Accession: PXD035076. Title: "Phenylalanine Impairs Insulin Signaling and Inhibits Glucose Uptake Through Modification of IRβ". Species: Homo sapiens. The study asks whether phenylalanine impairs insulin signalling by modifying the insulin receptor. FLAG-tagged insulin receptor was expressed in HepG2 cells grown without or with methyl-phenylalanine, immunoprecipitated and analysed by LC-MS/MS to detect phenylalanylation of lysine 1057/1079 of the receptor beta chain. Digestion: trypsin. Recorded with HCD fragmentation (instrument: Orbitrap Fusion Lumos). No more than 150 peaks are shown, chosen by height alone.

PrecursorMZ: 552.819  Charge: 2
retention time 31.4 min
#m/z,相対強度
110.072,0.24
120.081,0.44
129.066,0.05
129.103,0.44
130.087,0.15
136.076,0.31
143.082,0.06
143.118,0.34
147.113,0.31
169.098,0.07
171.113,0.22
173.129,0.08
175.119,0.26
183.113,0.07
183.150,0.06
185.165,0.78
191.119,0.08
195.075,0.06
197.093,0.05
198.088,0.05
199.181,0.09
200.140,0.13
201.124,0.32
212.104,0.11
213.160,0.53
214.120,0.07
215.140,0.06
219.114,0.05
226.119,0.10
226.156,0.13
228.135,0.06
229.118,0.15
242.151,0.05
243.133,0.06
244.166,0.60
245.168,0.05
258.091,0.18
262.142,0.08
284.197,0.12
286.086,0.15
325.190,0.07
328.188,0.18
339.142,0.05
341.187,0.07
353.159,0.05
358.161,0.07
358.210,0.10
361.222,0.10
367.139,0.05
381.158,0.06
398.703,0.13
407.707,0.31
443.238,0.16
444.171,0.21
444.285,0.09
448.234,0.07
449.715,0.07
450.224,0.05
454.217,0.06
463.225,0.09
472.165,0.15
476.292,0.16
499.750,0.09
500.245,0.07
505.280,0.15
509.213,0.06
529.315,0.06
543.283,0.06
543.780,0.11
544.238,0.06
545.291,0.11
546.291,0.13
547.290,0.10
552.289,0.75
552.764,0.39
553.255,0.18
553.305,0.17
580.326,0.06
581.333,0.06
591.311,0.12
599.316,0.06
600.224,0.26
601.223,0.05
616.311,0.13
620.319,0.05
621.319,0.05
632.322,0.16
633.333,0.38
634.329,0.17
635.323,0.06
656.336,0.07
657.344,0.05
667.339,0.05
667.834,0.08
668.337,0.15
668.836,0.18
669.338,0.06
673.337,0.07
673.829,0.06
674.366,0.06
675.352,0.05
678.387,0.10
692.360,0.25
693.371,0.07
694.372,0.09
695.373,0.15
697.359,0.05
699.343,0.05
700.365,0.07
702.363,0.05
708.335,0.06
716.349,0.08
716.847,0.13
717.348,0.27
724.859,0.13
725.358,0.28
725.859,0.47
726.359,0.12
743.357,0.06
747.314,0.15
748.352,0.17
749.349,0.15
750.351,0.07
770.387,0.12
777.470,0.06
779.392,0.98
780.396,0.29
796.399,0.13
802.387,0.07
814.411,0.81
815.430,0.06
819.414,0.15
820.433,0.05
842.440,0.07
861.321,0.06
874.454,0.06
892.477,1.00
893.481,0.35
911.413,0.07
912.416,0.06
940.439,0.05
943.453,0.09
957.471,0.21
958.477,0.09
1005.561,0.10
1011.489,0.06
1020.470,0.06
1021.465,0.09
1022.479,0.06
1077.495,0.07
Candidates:
* VLISTDLTSR	0.99
Intensity explained: 20%
Cleavages seen: 6 of 9
Protein: Probable ATP-dependent RNA helicase DDX20 (DDX20, Q9UHI6)
Location: 362-371
Organism: Homo sapiens
Observed mass: 1103.623 Da
Peak annotations: 175.12 (y1) | 591.31 (y5) | 692.36 (y6) | 779.39 (y7) | 892.48 (y8) | 1005.56 (y9) | 213.16 (b2) | 185.17 (a2) | 780.40 (y7 M+1) | 893.48 (y8 M+1)